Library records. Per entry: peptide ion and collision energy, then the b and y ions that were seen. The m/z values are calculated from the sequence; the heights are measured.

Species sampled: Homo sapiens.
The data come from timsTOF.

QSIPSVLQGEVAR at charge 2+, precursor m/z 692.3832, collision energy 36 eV
216.098 = 37 (b2),
329.182 = 42 (b3),
426.235 = 39 (b4),
531.289 = 37 (y5),
659.347 = 18 (y6),
772.431 = 89 (y7),
853.478 = 43 (b8),
871.500 = 100 (y8),
910.499 = 6 (b9),
958.532 = 50 (y9),
1055.584 = 61 (y10)

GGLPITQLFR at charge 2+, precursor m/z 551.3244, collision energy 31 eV
435.271 = 100 (y3),
563.330 = 26 (y4),
664.378 = 41 (y5),
777.462 = 31 (y6),
874.515 = 38 (y7)

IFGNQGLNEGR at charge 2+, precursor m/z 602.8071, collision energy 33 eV
318.181 = 99 (b3),
361.183 = 52 (y3),
432.224 = 40 (b4),
475.226 = 52 (y4),
588.310 = 62 (y5),
645.331 = 85 (y6),
773.390 = 40 (y7),
887.433 = 58 (y8),
944.454 = 100 (y9),
973.474 = 21 (b9),
1091.523 = 23 (y10)

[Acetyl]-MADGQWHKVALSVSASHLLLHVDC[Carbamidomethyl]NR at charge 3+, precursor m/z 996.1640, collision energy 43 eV
548.256 = 75 (b9++),
640.316 = 74 (b11++),
810.917 = 18 (y14++),
910.975 = 69 (y16++),
924.447 = 91 (b17++),
946.494 = 93 (y17++),
996.436 = 100 (b8),
1095.504 = 10 (b9),
1166.541 = 45 (b10),
1279.625 = 54 (b11),
1366.657 = 30 (b12)